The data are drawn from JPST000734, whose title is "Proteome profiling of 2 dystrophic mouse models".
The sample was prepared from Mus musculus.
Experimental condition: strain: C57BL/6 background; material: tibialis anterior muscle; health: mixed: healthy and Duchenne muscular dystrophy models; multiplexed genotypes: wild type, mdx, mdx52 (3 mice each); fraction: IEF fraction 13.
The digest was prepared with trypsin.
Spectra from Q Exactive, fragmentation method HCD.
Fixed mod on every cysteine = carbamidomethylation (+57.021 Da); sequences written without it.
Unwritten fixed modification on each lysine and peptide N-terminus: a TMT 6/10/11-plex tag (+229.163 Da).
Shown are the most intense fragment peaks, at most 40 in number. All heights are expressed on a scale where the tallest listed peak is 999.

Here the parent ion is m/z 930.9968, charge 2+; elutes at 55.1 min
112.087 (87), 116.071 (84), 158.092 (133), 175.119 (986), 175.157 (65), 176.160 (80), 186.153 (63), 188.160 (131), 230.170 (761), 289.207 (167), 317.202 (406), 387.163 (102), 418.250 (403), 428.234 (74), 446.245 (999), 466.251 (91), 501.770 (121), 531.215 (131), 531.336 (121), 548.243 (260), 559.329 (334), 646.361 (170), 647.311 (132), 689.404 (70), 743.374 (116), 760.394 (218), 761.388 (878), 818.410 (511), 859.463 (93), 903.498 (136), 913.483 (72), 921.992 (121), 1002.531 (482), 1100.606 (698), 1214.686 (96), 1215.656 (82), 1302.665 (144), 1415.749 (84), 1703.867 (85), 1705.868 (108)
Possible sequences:
1. SELSDGIAVLVGSNDR, secure
Formula: C75[13C]4H134N21[15N]O29; Theoretical neutral mass: 1859.9792 Da; Precursor error: -0.1 ppm; Intensity explained: 89%; Cleavages seen: 11 of 15; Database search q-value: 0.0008; Taxon: Mus musculus; Residues the ladder does not order: I7-A8, G12-D15
Identified fragments:
* 112.087 = imm(R-NH3)
* 158.092 = y1-NH3
* 175.119 = y1
* 230.170 = cleaved tag
* 289.207 = a1
* 317.202 = b1
* 387.163 = y3-NH3
* 418.250 = a2
* 428.234 = b2-H2O
* 446.245 = b2
* 531.215 = y5-NH3
* 531.336 = a3
* 548.243 = y5
* 559.329 = b3
* 646.361 = b4
* 647.311 = y6
* 743.374 = b5-H2O
* 760.394 = y7
* 761.388 = b5
* 818.410 = b6
* 859.463 = y8
* 913.483 = b7-H2O
* 921.992 = p-H2O^2+
* 1002.531 = b8
* 1100.606 = y11
* 1214.686 = b10
* 1302.665 = y13
* 1415.749 = y14